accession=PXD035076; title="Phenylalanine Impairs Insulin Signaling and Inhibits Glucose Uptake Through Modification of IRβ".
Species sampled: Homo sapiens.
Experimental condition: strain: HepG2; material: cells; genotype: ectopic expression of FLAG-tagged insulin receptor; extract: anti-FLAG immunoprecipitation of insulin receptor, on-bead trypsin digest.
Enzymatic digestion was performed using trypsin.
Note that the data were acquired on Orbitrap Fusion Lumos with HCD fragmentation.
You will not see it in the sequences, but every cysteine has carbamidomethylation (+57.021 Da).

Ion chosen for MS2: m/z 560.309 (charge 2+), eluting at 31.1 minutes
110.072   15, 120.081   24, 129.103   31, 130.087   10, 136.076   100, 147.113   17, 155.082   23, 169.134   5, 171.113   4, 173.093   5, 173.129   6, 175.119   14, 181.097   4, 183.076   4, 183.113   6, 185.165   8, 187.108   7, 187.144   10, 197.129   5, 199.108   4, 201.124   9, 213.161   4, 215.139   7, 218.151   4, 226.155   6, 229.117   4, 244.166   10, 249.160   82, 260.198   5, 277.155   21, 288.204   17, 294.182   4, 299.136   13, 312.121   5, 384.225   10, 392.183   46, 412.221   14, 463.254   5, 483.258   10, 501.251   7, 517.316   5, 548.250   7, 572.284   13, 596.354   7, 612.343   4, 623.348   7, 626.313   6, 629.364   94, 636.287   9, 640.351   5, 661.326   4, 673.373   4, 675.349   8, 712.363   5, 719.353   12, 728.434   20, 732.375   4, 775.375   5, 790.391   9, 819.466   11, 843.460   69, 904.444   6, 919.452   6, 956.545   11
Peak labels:
- 147.113: y1
- 218.151: y2
- 629.364: y6
- 728.434: y7
- 843.460: y8
- 956.545: y9
- 277.155: b2
- 392.183: b3
- 129.103: y1-H2O
- 130.087: y1-NH3
- 201.124: y2-NH3
- 612.343: y6-NH3
- 249.160: a2
- 169.134: int. VP-CO
- 197.129: int. VP
- 229.117: int. LD
- 299.136: int. PSN
- 412.221: int. PSNI
- 483.258: int. PSNIA
- 136.076: imm. Y
Leading candidate: YLDVPSNIAK - secure, 99%
PTMs: none | Elemental formula: C51H82N12O16 | Theoretical neutral mass: 1118.5972 Da | Share of listed intensity explained: 62% | Bonds covered: 6 of 9 | From protein: Insulin receptor (INSR, P06213) | Position in protein: 947-956 | Organism: Homo sapiens | Precursor neutral mass: 1118.603 Da | Cleavage: one end was not made by the enzyme | Residues the ladder does not order: P5-I8